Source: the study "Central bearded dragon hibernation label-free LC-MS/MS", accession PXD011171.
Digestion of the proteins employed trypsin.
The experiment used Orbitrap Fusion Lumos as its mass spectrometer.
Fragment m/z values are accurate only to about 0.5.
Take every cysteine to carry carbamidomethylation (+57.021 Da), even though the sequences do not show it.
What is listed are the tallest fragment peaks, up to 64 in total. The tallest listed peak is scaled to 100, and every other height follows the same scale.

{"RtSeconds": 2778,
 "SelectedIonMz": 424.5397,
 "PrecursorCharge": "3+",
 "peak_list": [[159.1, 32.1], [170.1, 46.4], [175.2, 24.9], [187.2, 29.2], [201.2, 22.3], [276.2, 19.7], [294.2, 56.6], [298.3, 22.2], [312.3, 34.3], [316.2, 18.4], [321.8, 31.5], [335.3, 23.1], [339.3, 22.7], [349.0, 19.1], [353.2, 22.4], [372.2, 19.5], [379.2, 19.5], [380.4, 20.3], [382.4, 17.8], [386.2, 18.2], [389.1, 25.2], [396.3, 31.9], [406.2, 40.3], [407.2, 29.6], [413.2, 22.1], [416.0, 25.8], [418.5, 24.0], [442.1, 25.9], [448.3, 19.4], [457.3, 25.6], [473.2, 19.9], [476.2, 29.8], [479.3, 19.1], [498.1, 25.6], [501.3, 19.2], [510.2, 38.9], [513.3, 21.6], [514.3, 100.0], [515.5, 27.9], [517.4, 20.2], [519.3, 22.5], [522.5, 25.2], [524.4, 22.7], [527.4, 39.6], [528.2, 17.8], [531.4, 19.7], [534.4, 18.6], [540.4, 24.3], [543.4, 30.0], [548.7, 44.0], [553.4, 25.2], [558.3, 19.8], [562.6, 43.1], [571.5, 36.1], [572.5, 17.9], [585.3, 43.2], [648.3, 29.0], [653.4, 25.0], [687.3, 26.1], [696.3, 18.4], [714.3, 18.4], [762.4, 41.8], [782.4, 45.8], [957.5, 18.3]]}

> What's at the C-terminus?
Lysine, written K.

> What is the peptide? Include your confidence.
WKAGDEAGYFK
Assignment confidence: firm, 99%

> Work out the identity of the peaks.
159.1 → immonium W
276.2 → y2-H2O
294.2 → y2
298.3 → b2-NH3
335.3 → b6-H2O(2+)
386.2 → b3
457.3 → y3
479.3 → y9(2+)
514.3 → y4
515.5 → y4 iso1
543.4 → y10(2+)
558.3 → b5
585.3 → y5
687.3 → b6
714.3 → y6
957.5 → y9

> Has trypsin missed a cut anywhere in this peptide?
The peptide has 1, after K2.

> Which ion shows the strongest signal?
At m/z 514.3: y4, corresponding to the last 4 residues (GYFK), charge 1+.